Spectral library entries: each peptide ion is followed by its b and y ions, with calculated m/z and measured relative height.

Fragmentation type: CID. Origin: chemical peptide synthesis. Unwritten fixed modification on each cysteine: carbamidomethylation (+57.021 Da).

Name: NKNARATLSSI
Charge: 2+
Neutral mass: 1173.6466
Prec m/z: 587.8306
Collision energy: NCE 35
idx | M/Z | relative abundance | Annotation
1 | 219.134 | 11 | y2
2 | 243.145 | 11 | b2
3 | 306.166 | 8 | y3
4 | 328.185 | 3 | b6++
5 | 357.188 | 7 | b3
6 | 378.709 | 5 | b7++
7 | 419.250 | 4 | y4
8 | 428.225 | 4 | b4
9 | 435.251 | 30 | b8++
10 | 466.762 | 1 | y9++
11 | 478.767 | 56 | b9++
12 | 520.298 | 3 | y5
13 | 522.283 | 70 | b10++
14 | 530.809 | 59 | y10++
15 | 655.363 | 10 | b6
16 | 747.436 | 11 | y7
17 | 756.411 | 18 | b7
18 | 818.473 | 32 | y8
19 | 869.495 | 51 | b8
20 | 932.516 | 100 | y9
21 | 956.527 | 19 | b9
22 | 1043.559 | 4 | b10

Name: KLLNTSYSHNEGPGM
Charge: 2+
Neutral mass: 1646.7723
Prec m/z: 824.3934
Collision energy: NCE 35
idx | M/Z | relative abundance | Annotation
1 | 304.133 | 23 | y3
2 | 361.154 | 21 | y4
3 | 414.669 | 3 | y8++
4 | 454.248 | 8 | b8++
5 | 469.313 | 3 | b4
6 | 490.197 | 8 | y5
7 | 522.777 | 15 | b9++
8 | 539.717 | 3 | y10++
9 | 570.361 | 8 | b5
10 | 579.799 | 10 | b10++
11 | 604.240 | 23 | y6
12 | 644.320 | 23 | b11++
13 | 647.262 | 10 | y12++
14 | 657.393 | 18 | b6
15 | 672.831 | 23 | b12++
16 | 703.804 | 10 | y13++
17 | 721.357 | 18 | b13++
18 | 741.298 | 92 | y7
19 | 749.868 | 100 | b14++
20 | 760.346 | 79 | y14++
21 | 907.488 | 13 | b8
22 | 991.394 | 23 | y9
23 | 1044.547 | 46 | b9
24 | 1078.426 | 28 | y10
25 | 1158.590 | 26 | b10
26 | 1179.474 | 13 | y11
27 | 1287.633 | 62 | b11
28 | 1293.516 | 21 | y12
29 | 1344.654 | 31 | b12
30 | 1406.600 | 18 | y13
31 | 1519.685 | 8 | y14

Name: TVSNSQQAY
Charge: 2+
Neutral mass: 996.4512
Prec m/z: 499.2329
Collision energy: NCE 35
idx | M/Z | relative abundance | Annotation
1 | 182.081 | 60 | y1
2 | 201.123 | 6 | b2
3 | 253.118 | 25 | y2
4 | 288.155 | 3 | b3
5 | 381.177 | 26 | y3
6 | 402.198 | 6 | b4
7 | 489.230 | 51 | b5
8 | 509.235 | 9 | y4
9 | 596.267 | 8 | y5
10 | 617.289 | 23 | b6
11 | 710.310 | 6 | y6
12 | 745.348 | 28 | b7
13 | 797.342 | 11 | y7
14 | 816.385 | 100 | b8

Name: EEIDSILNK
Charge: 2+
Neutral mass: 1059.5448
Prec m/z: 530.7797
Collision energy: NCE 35
idx | M/Z | relative abundance | Annotation
1 | 244.166 | 5 | y4++
2 | 259.092 | 10 | b2
3 | 261.156 | 56 | y2
4 | 372.177 | 5 | b3
5 | 374.240 | 90 | y3
6 | 401.737 | 52 | y7++
7 | 487.203 | 38 | b4
8 | 574.235 | 58 | b5
9 | 687.320 | 2 | b6
10 | 689.383 | 100 | y6
11 | 800.404 | 3 | b7
12 | 802.467 | 32 | y7
13 | 914.447 | 2 | b8

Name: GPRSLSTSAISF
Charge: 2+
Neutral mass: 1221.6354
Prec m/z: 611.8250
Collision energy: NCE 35
idx | M/Z | relative abundance | Annotation
1 | 253.118 | 46 | y2
2 | 311.183 | 2 | b3
3 | 366.202 | 7 | y3
4 | 398.215 | 2 | b4
5 | 429.227 | 23 | b9++
6 | 437.239 | 3 | y4
7 | 485.769 | 40 | b10++
8 | 511.299 | 44 | b5
9 | 524.271 | 3 | y5
10 | 529.285 | 83 | b11++
11 | 583.314 | 4 | y11++
12 | 598.331 | 5 | b6
13 | 625.319 | 1 | y6
14 | 699.378 | 5 | b7
15 | 712.351 | 3 | y7
16 | 786.410 | 7 | b8
17 | 857.448 | 42 | b9
18 | 912.467 | 2 | y9
19 | 970.532 | 100 | b10
20 | 1057.564 | 4 | b11

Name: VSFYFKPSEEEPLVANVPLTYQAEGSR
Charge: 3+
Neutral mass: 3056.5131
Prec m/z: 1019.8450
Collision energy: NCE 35
idx | M/Z | relative abundance | Annotation
1 | 448.215 | 1 | y4
2 | 519.252 | 2 | y5
3 | 561.283 | 12 | y10++
4 | 644.308 | 2 | b5
5 | 647.311 | 3 | y6
6 | 703.357 | 1 | y13++
7 | 720.838 | 2 | b12++
8 | 772.403 | 4 | b6
9 | 777.380 | 2 | b13++
10 | 810.374 | 7 | y7
11 | 826.914 | 7 | b14++
12 | 857.960 | 6 | y16++
13 | 862.432 | 5 | b15++
14 | 911.422 | 9 | y8
15 | 919.454 | 12 | b16++
16 | 968.988 | 100 | b17++
17 | 1074.057 | 2 | b19++
18 | 1121.559 | 95 | y10
19 | 1124.580 | 5 | b20++
20 | 1143.566 | 2 | y21++
21 | 1206.112 | 2 | b21++
22 | 1207.614 | 1 | y22++
23 | 1220.627 | 5 | y11
24 | 1270.141 | 3 | b22++
25 | 1305.660 | 2 | b23++
26 | 1334.670 | 8 | y12
27 | 1343.615 | 7 | b11
28 | 1370.181 | 4 | b24++
29 | 1405.707 | 7 | y13
30 | 1553.752 | 2 | b13
31 | 1652.821 | 2 | b14
32 | 1936.969 | 3 | b17

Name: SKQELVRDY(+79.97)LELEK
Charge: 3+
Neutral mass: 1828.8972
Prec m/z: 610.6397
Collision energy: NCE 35
idx | M/Z | relative abundance | Annotation
1 | 195.123 | 3 | y3++
2 | 216.134 | 42 | b2
3 | 237.121 | 3 | b4++
4 | 259.645 | 2 | y4++
5 | 276.155 | 11 | y2
6 | 293.663 | 2 | b5++
7 | 316.187 | 2 | y5++
8 | 343.198 | 2 | b6++
9 | 344.193 | 17 | b3
10 | 389.239 | 24 | y3
11 | 421.248 | 12 | b7++
12 | 437.702 | 4 | y6++
13 | 473.235 | 16 | b4
14 | 478.762 | 21 | b8++
15 | 495.215 | 33 | y7++
16 | 518.282 | 19 | y4
17 | 573.266 | 74 | y8++
18 | 586.320 | 25 | b5
19 | 600.276 | 19 | b9++
20 | 622.800 | 34 | y9++
21 | 631.366 | 9 | y5
22 | 656.818 | 11 | b10++
23 | 679.342 | 62 | y10++
24 | 685.388 | 18 | b6
25 | 721.340 | 50 | b11++
26 | 743.863 | 100 | y11++
27 | 777.882 | 53 | b12++
28 | 807.892 | 90 | y12++
29 | 841.489 | 9 | b7
30 | 842.403 | 56 | b13++
31 | 871.940 | 6 | y13++
32 | 874.396 | 13 | y6
33 | 956.516 | 5 | b8
34 | 989.423 | 14 | y7
35 | 1312.630 | 1 | b10
36 | 1441.672 | 1 | b11

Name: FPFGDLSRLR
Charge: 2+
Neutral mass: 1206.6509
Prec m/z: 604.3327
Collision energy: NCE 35
idx | M/Z | relative abundance | Annotation
1 | 175.119 | 7 | y1
2 | 245.128 | 11 | b2
3 | 288.203 | 11 | y2
4 | 322.714 | 18 | y5++
5 | 392.197 | 11 | b3
6 | 408.738 | 11 | y7++
7 | 449.218 | 4 | b4
8 | 482.272 | 39 | y8++
9 | 517.277 | 11 | b9++
10 | 531.336 | 100 | y4
11 | 564.245 | 75 | b5
12 | 644.420 | 75 | y5
13 | 677.329 | 4 | b6
14 | 759.447 | 4 | y6
15 | 764.361 | 4 | b7
16 | 816.469 | 18 | y7
17 | 920.462 | 18 | b8
18 | 963.537 | 14 | y8
19 | 1033.547 | 29 | b9
20 | 1060.590 | 7 | y9

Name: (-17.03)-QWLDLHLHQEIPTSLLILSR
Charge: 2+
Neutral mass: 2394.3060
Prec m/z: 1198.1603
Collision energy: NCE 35
idx | M/Z | relative abundance | Annotation
1 | 375.235 | 2 | y3
2 | 411.203 | 2 | b3
3 | 488.319 | 3 | y4
4 | 526.230 | 10 | b4
5 | 601.403 | 4 | y5
6 | 621.377 | 1 | y11++
7 | 639.314 | 4 | b5
8 | 714.487 | 3 | y6
9 | 753.936 | 2 | y13++
10 | 776.373 | 41 | b6
11 | 801.519 | 4 | y7
12 | 810.478 | 1 | y14++
13 | 879.007 | 7 | y15++
14 | 889.457 | 30 | b7
15 | 902.567 | 2 | y8
16 | 935.549 | 17 | y16++
17 | 954.504 | 2 | b16++
18 | 993.063 | 2 | y17++
19 | 999.620 | 100 | y9
20 | 1026.516 | 18 | b8
21 | 1049.605 | 3 | y18++
22 | 1112.704 | 29 | y10
23 | 1154.574 | 13 | b9
24 | 1241.746 | 30 | y11
25 | 1283.617 | 25 | b10
26 | 1369.805 | 44 | y12
27 | 1396.701 | 39 | b11
28 | 1506.864 | 73 | y13
29 | 1619.948 | 27 | y14
30 | 1757.007 | 4 | y15
31 | 1794.917 | 1 | b15
32 | 1908.001 | 2 | b16

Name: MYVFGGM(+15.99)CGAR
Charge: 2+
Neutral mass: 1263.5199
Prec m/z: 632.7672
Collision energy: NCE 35
idx | M/Z | relative abundance | Annotation
1 | 295.111 | 33 | b2
2 | 303.178 | 2 | y3
3 | 394.180 | 37 | b3
4 | 436.181 | 7 | y8++
5 | 463.208 | 8 | y4
6 | 485.715 | 38 | y9++
7 | 541.248 | 11 | b4
8 | 567.247 | 8 | y10++
9 | 598.269 | 8 | b5
10 | 610.244 | 6 | y5
11 | 655.291 | 2 | b6
12 | 667.265 | 18 | y6
13 | 724.286 | 67 | y7
14 | 802.326 | 8 | b7
15 | 871.355 | 100 | y8
16 | 962.357 | 2 | b8
17 | 970.423 | 38 | y9
18 | 1090.416 | 4 | b10
19 | 1133.487 | 2 | y10

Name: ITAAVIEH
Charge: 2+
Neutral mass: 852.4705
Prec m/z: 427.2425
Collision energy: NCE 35
idx | M/Z | relative abundance | Annotation
1 | 156.077 | 2 | y1
2 | 215.139 | 40 | b2
3 | 285.119 | 3 | y2
4 | 286.176 | 2 | b3
5 | 320.177 | 3 | y6++
6 | 357.213 | 10 | b4
7 | 370.701 | 7 | y7++
8 | 398.203 | 16 | y3
9 | 456.282 | 8 | b5
10 | 497.272 | 15 | y4
11 | 568.309 | 16 | y5
12 | 569.366 | 5 | b6
13 | 639.346 | 100 | y6
14 | 698.408 | 1 | b7
15 | 740.394 | 12 | y7

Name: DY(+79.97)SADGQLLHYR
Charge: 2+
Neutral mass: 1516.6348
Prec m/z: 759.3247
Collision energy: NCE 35
idx | M/Z | relative abundance | Annotation
1 | 338.182 | 26 | y2
2 | 359.064 | 28 | b2
3 | 415.238 | 6 | y6++
4 | 443.748 | 17 | y7++
5 | 446.096 | 12 | b3
6 | 475.241 | 53 | y3
7 | 501.262 | 8 | y8++
8 | 517.133 | 10 | b4
9 | 536.780 | 9 | y9++
10 | 580.296 | 21 | y10++
11 | 588.325 | 69 | y4
12 | 590.737 | 9 | b10++
13 | 632.160 | 30 | b5
14 | 672.269 | 22 | b11++
15 | 689.181 | 22 | b6
16 | 701.409 | 100 | y5
17 | 817.240 | 11 | b7
18 | 829.468 | 16 | y6
19 | 886.489 | 84 | y7
20 | 930.324 | 31 | b8
21 | 1001.516 | 28 | y8
22 | 1043.408 | 13 | b9
23 | 1072.553 | 22 | y9
24 | 1159.585 | 11 | y10
25 | 1180.467 | 20 | b10
26 | 1343.530 | 14 | b11

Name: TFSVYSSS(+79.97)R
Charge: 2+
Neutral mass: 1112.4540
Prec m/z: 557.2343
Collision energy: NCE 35
idx | M/Z | relative abundance | Annotation
1 | 175.119 | 10 | y1
2 | 249.123 | 37 | b2
3 | 258.594 | 3 | y4++
4 | 336.155 | 10 | b3
5 | 340.126 | 3 | y5++
6 | 342.117 | 4 | y2
7 | 389.660 | 8 | y6++
8 | 429.149 | 15 | y3
9 | 433.176 | 8 | y7++
10 | 435.224 | 13 | b4
11 | 506.710 | 11 | y8++
12 | 516.181 | 38 | y4
13 | 598.287 | 8 | b5
14 | 679.245 | 74 | y5
15 | 685.319 | 6 | b6
16 | 772.351 | 2 | b7
17 | 778.313 | 15 | y6
18 | 865.345 | 100 | y7
19 | 939.350 | 2 | b8